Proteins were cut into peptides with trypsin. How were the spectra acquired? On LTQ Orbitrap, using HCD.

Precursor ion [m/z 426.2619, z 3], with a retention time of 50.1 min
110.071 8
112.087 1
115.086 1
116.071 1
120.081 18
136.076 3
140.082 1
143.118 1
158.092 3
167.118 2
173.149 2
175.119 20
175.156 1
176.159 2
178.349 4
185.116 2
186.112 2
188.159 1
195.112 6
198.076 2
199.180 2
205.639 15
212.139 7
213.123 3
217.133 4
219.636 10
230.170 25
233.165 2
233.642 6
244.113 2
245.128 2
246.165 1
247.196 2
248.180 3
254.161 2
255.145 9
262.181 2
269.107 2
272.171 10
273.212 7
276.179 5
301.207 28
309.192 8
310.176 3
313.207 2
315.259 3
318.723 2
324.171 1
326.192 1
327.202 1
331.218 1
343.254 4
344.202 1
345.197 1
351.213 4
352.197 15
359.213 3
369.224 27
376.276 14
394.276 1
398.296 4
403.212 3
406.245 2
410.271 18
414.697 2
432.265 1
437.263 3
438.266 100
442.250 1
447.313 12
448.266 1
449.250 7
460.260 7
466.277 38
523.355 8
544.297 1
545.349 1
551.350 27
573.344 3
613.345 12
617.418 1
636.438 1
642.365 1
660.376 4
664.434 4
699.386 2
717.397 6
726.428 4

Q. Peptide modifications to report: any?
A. Yes, specifically a TMT 6/10/11-plex tag on the N-terminus.

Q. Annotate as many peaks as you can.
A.
| m/z | ion |
|---|---|
| 175.119 | y1 +R |
| 272.171 | y2 +P |
| 369.224 | y3 +P |
| 185.116 | y3^2 |
| 466.277 | y4 +P |
| 233.642 | y4^2 |
| 613.345 | y5 +F |
| 726.428 | y6 +L |
| 301.207 | b1 +(tmt)-A |
| 438.266 | b2 +H |
| 219.636 | b2^2 |
| 551.350 | b3 +L |
| 276.179 | b3^2 |
| 664.434 | b4 +L |
| 158.092 | y1-NH3 |
| 254.161 | y2-H2O |
| 255.145 | y2-NH3 |
| 351.213 | y3-H2O |
| 352.197 | y3-NH3 |
| 448.266 | y4-H2O |
| 449.250 | y4-NH3 |
| 273.212 | a1 |
| 410.271 | a2 |
| 523.355 | a3 |
| 636.438 | a4 |
| 167.118 | internal-PP-CO |
| 195.112 | internal-PP |
| 217.133 | internal-FP-CO |
| 245.128 | internal-FP |
| 110.071 | Imm-H |
| 112.087 | Imm-R-NH3 |
| 120.081 | Imm-F |
| 230.170 | cleaved tag |

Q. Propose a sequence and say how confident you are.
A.
  (tmt)-AHLLFPPPR - 0.99

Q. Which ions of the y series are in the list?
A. y1, y2, y3, y4, y5 and y6.